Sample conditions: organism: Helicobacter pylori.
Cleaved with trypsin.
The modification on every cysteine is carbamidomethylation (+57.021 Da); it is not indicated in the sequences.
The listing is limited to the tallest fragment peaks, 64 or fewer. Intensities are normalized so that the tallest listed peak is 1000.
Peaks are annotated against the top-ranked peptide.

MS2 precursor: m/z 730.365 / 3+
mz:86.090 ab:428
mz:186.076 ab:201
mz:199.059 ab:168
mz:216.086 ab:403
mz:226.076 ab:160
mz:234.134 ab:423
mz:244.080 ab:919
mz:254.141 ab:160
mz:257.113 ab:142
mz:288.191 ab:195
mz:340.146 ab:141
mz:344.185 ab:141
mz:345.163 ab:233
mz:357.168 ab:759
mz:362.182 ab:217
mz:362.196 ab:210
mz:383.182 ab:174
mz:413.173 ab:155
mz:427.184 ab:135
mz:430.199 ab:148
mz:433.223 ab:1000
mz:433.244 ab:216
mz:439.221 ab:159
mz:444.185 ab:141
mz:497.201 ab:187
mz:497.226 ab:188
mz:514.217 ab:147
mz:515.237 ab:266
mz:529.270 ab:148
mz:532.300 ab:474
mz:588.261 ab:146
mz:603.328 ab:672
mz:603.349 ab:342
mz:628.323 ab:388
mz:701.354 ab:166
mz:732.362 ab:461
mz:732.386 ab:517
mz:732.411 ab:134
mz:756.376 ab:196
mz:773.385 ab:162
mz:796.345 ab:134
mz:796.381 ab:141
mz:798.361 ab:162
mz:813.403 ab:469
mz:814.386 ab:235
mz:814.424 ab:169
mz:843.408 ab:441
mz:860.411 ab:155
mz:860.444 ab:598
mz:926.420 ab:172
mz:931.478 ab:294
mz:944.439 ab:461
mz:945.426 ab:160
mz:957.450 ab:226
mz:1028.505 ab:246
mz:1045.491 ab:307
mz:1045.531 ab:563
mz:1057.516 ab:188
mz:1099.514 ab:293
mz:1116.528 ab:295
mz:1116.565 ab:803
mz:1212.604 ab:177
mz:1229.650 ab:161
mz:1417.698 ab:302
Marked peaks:
ion	m/z
b3-17	340.15
b4-17	427.18
y4	433.24
b5-18	497.23
b5	515.24
y5	532.30
y6	603.35
b6	628.32
y7	732.39
b7	756.38
b8-17	796.38
b8	813.40
y8-17	843.41
y8	860.44
y9	931.48
y10-17	1028.51
y10	1045.53
y11	1116.57
y12-17	1212.60
y12	1229.65
First choice: NEISAIQGM[+15.9949]IANAQEAVAQSK
Match confidence: high, 99%
Theoretical neutral mass: 2188.0794 Da; Matched intensity: 36%; Bond coverage: 13 of 20; Order taken from the database: N1-A5, A18-K21